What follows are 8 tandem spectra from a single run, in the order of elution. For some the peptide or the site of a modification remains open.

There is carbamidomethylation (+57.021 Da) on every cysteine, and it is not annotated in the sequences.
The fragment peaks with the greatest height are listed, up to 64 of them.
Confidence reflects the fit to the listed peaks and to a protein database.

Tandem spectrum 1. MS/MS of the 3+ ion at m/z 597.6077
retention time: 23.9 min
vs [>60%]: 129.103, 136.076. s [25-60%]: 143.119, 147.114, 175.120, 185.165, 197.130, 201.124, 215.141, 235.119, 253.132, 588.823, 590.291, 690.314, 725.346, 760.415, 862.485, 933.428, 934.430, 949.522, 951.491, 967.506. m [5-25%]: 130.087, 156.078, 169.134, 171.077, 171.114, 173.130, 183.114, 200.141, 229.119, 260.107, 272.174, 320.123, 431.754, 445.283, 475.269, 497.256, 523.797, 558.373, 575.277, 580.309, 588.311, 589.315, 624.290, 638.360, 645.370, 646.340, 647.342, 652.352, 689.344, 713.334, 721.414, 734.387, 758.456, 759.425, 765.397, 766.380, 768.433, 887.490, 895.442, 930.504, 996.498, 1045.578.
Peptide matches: {"ESYGQTETGLTCMVSK": 0.90}
Peaks accounted for: 129.103 y1-H2O | 130.087 y1-NH3 | 136.076 imm Y | 147.114 y1 | 624.290 y5 | 725.346 y6 | 895.442 y8 | 996.498 y9

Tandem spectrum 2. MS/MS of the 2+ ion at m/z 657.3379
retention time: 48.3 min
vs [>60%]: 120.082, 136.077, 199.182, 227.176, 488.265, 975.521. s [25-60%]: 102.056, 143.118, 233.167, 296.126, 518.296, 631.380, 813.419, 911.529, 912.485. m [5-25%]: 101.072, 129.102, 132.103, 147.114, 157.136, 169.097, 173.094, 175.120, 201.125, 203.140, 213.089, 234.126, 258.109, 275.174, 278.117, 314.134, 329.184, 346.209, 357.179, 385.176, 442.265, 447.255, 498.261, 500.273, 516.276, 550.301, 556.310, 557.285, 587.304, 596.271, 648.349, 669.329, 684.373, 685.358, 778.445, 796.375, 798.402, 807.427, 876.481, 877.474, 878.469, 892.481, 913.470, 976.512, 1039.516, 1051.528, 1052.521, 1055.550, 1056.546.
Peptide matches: {"EGALQDLAPDTAL": 0.90}
Peaks accounted for: 101.072 imm Q | 102.056 a1 | 132.103 y1 | 203.140 y2 | 258.109 b3 | 498.261 y5-H2O | 516.276 y5 | 587.304 y6 | 596.271 b6-H2O | 798.402 b8 | 1039.516 y10-NH3 | 1056.546 y10

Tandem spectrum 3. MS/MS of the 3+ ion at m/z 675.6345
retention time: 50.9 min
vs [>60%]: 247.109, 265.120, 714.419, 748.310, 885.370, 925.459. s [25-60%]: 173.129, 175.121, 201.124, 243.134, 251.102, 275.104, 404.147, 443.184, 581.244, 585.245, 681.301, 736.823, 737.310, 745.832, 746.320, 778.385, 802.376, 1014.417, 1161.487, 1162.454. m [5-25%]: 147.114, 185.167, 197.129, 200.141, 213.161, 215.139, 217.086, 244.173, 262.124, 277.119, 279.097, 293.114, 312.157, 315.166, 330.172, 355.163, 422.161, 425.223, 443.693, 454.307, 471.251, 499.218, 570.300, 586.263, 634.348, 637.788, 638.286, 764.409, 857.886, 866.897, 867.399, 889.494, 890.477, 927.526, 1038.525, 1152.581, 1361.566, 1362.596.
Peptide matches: {"EYELESLFEHYCYSR": 0.99}
Peaks accounted for: 173.129 SL-CO internal | 175.121 y1 | 201.124 SL internal | 215.139 EL-CO internal | 243.134 EL internal | 251.102 YS internal | 265.120 a2 | 275.104 b2-H2O | 277.119 FE internal | 293.114 b2 | 404.147 b3-H2O | 422.161 b3 | 443.184 y6++ | 581.244 y8++ | 585.245 y4 | 637.788 y9++ | 638.286 y9++ 13C | 681.301 y10++ | 736.823 y11-H2O++ | 737.310 y11-NH3++ | 745.832 y11++ | 748.310 y5 | 802.376 y12++ | 857.886 y13-H2O++ | 866.897 y13++ | 867.399 y13++ 13C | 885.370 y6 | 1014.417 y7 | 1161.487 y8

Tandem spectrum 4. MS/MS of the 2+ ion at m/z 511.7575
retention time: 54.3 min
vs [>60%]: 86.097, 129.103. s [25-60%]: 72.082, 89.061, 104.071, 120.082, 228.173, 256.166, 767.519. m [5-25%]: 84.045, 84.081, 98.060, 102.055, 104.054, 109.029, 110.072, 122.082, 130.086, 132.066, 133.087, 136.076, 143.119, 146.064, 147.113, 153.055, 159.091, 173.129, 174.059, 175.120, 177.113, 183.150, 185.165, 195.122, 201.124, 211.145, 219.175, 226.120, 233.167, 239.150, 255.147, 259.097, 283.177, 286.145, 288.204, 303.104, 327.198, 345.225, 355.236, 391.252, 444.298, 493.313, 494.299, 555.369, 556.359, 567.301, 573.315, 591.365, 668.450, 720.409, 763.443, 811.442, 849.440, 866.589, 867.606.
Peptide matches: {"(ac)-MEEFVGLR": 0.99}
Peaks accounted for: 72.082 imm V | 84.045 imm E-H2O | 86.097 imm L/I | 102.055 imm E | 104.054 imm M | 120.082 imm F | 146.064 a1 | 174.059 b1 | 175.120 y1 | 288.204 y2 | 303.104 b2 | 345.225 y3 | 444.298 y4 | 591.365 y5 | 720.409 y6 | 849.440 y7

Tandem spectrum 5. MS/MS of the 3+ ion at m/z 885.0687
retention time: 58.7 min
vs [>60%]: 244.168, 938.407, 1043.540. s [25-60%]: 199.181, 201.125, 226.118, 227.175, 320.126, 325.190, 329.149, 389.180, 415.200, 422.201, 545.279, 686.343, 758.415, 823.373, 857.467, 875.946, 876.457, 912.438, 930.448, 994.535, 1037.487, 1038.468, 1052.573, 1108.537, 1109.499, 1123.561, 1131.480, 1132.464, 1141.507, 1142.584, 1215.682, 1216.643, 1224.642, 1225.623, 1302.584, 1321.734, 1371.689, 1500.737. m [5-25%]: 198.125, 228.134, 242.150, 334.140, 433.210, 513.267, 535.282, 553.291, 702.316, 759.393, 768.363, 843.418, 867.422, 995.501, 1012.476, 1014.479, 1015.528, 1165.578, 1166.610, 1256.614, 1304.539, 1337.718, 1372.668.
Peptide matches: {"FSEYLQDEEYIQAVDYDWDPK": 0.90}
Peaks accounted for: 244.168 y2 | 545.279 y4 | 768.363 b6 | 823.373 y6 | 938.407 y7 | 1037.487 y8 | 1304.539 b10

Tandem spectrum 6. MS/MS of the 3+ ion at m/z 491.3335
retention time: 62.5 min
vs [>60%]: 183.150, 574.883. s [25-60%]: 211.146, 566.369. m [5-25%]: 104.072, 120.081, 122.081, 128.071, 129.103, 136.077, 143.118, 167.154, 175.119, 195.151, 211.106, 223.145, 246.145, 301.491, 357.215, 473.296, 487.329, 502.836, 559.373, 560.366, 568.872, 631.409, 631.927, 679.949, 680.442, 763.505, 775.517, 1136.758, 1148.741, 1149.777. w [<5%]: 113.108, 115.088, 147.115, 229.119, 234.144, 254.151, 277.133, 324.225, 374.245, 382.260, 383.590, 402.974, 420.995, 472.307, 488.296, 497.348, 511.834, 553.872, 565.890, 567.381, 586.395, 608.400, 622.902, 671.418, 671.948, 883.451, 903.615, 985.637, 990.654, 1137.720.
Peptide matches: {"LPIKVKIIPTPPR": 0.75}
Peaks accounted for: 175.119 y1 | 183.150 a2 | 211.146 b2 | 324.225 b3 | 383.590 y10+++ | 566.369 y10-NH3++ | 574.883 y10++ | 622.902 y11-NH3++ | 631.409 y11++ | 679.949 y12++ | 1148.741 y10

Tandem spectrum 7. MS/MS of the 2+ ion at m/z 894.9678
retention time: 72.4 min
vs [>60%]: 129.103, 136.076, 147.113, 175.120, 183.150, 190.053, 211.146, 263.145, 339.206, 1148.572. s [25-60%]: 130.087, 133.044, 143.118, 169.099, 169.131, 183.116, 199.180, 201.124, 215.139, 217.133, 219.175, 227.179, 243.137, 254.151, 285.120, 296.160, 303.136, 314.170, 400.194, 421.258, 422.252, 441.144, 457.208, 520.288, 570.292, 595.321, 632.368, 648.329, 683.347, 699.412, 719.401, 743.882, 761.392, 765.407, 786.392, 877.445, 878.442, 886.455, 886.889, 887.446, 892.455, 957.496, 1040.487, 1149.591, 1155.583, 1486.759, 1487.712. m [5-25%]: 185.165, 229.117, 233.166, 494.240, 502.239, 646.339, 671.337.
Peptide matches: {"(ac)-M(ox)LPLQGAQMLQMLEK": 0.99}
Peaks accounted for: 129.103 y1-H2O | 130.087 y1-NH3 | 147.113 y1 | 190.053 b1 | 285.120 b2-H2O | 303.136 b2 | 400.194 b3 | 502.239 y8-NH3++ | 520.288 y4 | 595.321 PLQGAQ internal | 648.329 y5 | 743.882 y13++ | 886.455 precursor-NH3++ | 892.455 y7 | 1148.572 y10 | 1486.759 y13

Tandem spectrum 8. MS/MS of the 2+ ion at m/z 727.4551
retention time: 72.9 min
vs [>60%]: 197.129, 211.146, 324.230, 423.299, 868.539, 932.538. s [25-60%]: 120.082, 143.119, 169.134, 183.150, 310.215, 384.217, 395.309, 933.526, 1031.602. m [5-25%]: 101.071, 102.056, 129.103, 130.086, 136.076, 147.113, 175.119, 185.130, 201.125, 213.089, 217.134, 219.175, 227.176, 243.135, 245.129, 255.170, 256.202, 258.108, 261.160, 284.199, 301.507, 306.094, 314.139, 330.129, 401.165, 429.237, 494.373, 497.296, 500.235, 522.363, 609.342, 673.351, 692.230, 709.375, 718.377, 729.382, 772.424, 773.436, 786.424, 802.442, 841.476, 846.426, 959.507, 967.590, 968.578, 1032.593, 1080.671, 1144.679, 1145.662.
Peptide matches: {"VPIIVPIMM(ox)LAIK": 0.50, "VPIIVPIM(ox)MLAIK": 0.40}
Positional isomers that this scan does not fully resolve.
Peaks accounted for, assuming the first: 129.103 y1-H2O | 130.086 y1-NH3 | 147.113 y1 | 169.134 a2 | 197.129 b2 | 310.215 b3 | 324.230 PII internal | 423.299 b4 | 494.373 a5 | 522.363 b5 | 868.539 y8-CH4SO | 932.538 y8 | 1031.602 y9 | 1144.679 y10

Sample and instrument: Species sampled: Homo sapiens. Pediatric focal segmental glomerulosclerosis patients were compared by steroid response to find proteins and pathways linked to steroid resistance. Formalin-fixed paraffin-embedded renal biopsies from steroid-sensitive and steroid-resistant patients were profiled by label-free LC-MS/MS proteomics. Sample details: material: kidney biopsy, formalin-fixed paraffin-embedded; clinical group: focal segmental glomerulosclerosis (children). The digest was prepared with trypsin. Instrument: Q Exactive HF (fragmentation by HCD).